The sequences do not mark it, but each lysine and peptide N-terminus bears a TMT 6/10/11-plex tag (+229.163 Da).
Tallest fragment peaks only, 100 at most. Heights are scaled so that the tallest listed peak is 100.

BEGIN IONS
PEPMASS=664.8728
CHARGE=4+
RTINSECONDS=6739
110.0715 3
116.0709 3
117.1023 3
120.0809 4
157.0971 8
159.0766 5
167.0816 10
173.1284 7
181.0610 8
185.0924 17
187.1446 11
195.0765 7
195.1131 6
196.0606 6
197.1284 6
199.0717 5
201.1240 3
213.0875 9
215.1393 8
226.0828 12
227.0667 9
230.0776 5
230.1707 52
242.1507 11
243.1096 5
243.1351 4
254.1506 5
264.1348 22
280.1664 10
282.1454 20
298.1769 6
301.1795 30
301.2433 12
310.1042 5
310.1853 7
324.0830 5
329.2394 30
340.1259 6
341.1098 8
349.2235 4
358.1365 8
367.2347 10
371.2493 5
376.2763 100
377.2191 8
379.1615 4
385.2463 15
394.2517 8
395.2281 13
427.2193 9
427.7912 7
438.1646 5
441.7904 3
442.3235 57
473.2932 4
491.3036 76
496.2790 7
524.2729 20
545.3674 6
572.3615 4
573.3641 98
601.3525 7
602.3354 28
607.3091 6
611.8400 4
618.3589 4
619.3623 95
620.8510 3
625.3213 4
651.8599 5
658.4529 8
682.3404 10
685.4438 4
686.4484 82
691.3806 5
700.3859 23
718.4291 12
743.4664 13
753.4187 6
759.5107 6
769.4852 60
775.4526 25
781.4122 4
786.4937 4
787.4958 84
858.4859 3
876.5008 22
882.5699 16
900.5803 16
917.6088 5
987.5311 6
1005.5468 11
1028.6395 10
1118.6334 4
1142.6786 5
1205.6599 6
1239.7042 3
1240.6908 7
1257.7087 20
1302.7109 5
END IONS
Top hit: VLMLTLQNDPPSLETGVQDK - 99%
Modified residues: only the fixed ones
Precursor mass error: +2.3 ppm
Explained intensity: 84%
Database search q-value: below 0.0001
Protein's organism: Homo sapiens
Neutral mass: 2655.462 Da
Stretches of unproven order: none
Fragment matches: y1 = 376.2763; y2 = 491.3036; y3 = 619.3623; y3 2+ = 310.1853; y4 = 718.4291; y5 = 775.4526; y6 = 876.5008; y7 = 1005.5468; y8 = 1118.6334; y9 = 1205.6599; y10 = 1302.7109; y10 2+ = 651.8599; y11 2+ = 700.3859; b1 = 329.2394; b2 = 442.3235; b3 = 573.3641; b4 = 686.4484; b5 = 787.4958; b6 = 900.5803; b7 = 1028.6395; b8 = 1142.6786; b9 = 1257.7087; y2-H2O = 473.2932; y3-H2O = 601.3525; y3-NH3 = 602.3354; y3-H2O 2+ = 301.1795; y6-H2O = 858.4859; y7-H2O = 987.5311; y11-H2O 2+ = 691.3806; b5-H2O = 769.4852; b6-H2O = 882.5699; b9-H2O = 1239.7042; b9-NH3 = 1240.6908; a1 = 301.2433; a3 = 545.3674; a4 = 658.4529; int GV = 157.0971; int TG = 159.0766; int PS-H2O = 167.0816; int SL-CO = 173.1284; int PS = 185.0924; int LT-CO = 187.1446; int PP = 195.1131; int LT-H2O = 197.1284; int SL = 201.1240; int DP = 213.0875; int LT = 215.1393; int ND = 230.0776; int LQ = 242.1507; int QN = 243.1096; int LE = 243.1351; int PPS-H2O = 264.1348; int PSL-H2O = 280.1664; int PPS = 282.1454; int PSL = 298.1769; int QND = 358.1365; int PPSL = 395.2281; int PSLE = 427.2193; int PPSLE = 524.2729; int PPSLET = 625.3213; whole tag = 230.1707

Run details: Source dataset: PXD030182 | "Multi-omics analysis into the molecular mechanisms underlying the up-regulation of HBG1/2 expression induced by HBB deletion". The sample is from Homo sapiens. The proteins underwent trypsin digestion. MS2 spectra: HCD, acquired on LTQ Orbitrap.